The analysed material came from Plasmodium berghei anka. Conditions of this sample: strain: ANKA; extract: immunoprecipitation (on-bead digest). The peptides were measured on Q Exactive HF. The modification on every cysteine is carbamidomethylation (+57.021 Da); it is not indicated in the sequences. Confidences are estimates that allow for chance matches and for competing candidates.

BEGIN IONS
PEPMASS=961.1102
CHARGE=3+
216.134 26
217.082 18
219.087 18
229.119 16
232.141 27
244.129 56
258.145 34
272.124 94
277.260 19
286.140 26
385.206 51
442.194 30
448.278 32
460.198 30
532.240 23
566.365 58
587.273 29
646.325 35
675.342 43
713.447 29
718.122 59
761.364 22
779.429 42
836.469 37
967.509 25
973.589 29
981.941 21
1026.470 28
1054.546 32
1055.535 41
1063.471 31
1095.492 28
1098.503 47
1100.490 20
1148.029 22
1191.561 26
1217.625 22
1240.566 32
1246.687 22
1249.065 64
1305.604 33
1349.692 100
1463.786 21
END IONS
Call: none found